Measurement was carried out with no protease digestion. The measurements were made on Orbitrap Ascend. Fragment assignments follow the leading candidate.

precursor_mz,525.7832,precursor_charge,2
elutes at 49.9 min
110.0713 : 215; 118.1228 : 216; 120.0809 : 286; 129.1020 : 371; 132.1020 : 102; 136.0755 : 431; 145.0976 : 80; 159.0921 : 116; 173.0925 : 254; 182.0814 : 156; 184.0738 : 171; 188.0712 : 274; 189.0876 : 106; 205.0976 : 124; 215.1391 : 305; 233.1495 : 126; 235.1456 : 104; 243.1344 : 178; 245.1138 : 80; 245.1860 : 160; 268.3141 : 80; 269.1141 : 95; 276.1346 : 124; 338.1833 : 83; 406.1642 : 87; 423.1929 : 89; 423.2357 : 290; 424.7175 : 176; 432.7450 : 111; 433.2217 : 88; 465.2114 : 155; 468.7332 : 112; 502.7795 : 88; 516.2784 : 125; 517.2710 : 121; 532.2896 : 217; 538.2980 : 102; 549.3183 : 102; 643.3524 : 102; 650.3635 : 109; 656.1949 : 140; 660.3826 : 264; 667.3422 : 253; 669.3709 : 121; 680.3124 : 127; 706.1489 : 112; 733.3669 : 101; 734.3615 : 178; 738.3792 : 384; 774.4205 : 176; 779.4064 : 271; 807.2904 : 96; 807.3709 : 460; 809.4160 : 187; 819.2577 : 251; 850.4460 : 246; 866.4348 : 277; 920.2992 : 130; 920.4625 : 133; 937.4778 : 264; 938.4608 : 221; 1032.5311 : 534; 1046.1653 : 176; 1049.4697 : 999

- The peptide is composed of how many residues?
  A total of 9 residues.

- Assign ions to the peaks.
  182.08 = y1 +Y; 338.18 = y2 +R; 538.30 = y4 +SL; 667.34 = y5 +E; 738.38 = y6 +A; 866.43 = y7 +Q; 937.48 = y8 +A; 424.72 = y7-H2O 2+; 517.27 = precursor-NH3 2+; 136.08 = immonium Y

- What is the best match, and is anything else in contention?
  IAQAESLRY, probability 0.99

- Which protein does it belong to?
  Small ribosomal subunit protein uS3 (RPS3, P23396), residues 99 to 107.

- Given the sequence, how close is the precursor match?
  The theoretical value, m/z 525.7826, yields a relative error of +1.2 ppm.